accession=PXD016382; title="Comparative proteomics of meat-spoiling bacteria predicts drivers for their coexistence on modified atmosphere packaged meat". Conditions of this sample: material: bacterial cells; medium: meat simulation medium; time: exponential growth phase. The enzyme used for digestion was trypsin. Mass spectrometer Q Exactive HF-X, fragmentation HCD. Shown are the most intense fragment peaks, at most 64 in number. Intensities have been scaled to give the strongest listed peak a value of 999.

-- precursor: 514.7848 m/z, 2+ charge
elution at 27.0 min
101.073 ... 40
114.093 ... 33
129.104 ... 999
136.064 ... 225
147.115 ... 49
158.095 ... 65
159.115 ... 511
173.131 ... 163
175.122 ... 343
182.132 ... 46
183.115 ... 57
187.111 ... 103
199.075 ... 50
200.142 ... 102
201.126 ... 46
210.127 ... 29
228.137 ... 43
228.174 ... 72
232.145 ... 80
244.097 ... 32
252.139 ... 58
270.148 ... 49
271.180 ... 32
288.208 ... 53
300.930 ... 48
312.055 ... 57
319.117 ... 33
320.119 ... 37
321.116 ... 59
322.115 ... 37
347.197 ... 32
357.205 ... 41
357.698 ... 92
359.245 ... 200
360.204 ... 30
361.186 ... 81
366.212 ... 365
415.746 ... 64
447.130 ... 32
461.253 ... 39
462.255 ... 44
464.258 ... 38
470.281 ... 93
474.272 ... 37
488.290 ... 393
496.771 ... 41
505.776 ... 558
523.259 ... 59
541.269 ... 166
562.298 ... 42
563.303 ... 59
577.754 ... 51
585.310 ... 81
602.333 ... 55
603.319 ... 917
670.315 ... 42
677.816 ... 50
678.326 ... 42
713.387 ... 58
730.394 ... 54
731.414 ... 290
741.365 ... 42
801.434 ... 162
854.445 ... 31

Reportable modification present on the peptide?
No modifications to list.

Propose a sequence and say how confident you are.
QVAQQIGER
Match confidence: very high, 99%

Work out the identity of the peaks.
101.07 is a(1), 158.10 is y(1)-NH3, 175.12 is y(1), 200.14 is a(2), 210.13 is b(2)-H2O, 228.14 is b(2), 271.18 is a(3), 361.19 is y(3), 474.27 is y(4), 505.78 is p-H2O^2, 585.31 is y(5)-NH3, 602.33 is y(5), 730.39 is y(6), 801.43 is y(7), 854.45 is b(8)

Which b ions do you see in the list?
b2 and b8.

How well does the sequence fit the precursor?
+13.6 ppm, based on a calculated m/z of 514.7778.

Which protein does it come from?
Oligo-alpha-mannoside phosphotransferase system enzyme IIB (gmuB, A0A1D2KES4, Brochothrix thermosphacta), residues 68 to 76.